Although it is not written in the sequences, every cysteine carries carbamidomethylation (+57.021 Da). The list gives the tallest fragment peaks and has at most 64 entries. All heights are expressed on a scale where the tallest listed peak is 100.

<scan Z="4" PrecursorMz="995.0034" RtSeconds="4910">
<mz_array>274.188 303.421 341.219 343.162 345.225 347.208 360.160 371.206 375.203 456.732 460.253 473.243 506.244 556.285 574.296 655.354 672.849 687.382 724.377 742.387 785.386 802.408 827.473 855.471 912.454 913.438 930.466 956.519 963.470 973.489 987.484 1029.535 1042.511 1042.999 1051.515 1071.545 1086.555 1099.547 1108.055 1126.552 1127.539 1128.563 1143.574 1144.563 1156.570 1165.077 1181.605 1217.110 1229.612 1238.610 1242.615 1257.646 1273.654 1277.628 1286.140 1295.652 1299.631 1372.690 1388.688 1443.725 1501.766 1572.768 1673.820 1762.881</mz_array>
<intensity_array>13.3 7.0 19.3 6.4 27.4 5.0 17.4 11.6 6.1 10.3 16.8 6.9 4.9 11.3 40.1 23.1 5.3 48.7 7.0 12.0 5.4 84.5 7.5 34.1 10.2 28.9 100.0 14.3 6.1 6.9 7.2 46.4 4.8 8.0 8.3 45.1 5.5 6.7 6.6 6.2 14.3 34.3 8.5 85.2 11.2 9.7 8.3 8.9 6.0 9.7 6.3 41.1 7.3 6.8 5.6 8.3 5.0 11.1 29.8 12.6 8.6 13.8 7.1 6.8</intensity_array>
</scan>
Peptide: VRNGQVSITDGPFAE[+43.9898]TKEQLGGFLMLDVQDLNDAVR (0.60); VRNGQVSITDGPFAETKE[+43.9898]QLGGFLMLDVQDLNDAVR (0.20); something unlisted (0.20)
The fragments leave the site open.
Peak labels for the first candidate: 274.188 y2, 345.225 y3, 460.253 y4, 574.296 y5, 687.382 y6, 802.408 y7, 930.466 y8, 1029.535 y9, 1144.563 y10, 1257.646 y11, 1388.688 y12, 1501.766 y13, 1762.881 y16, 1181.605 y21 2+, 371.206 b7 2+, 987.484 b18 2+, 1051.515 b19 2+, 1108.055 b20 2+, 1165.077 b22 2+, 1238.610 b23 2+, 556.285 y5-H2O, 785.386 y7-NH3, 912.454 y8-H2O, 913.438 y8-NH3, 456.732 y8-H2O 2+, 1126.552 y10-H2O, 1127.539 y10-NH3, 742.387 y13-H2O 2+, 724.377 b7-NH3, 1042.511 b19-H2O 2+, 1042.999 b19-NH3 2+, 1099.547 b20-NH3 2+, 1156.570 b22-NH3 2+, 1229.612 b23-H2O 2+, 1286.140 b24-H2O 2+, 343.162 internal DVQ, 360.160 internal MLD, 375.203 internal LGGF, 473.243 internal LMLD

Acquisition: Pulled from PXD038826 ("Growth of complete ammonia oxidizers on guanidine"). The sample comes from Candidatus Nitrospira inopinata. The protease here was trypsin. MS2 spectra: HCD, acquired on Q Exactive HF.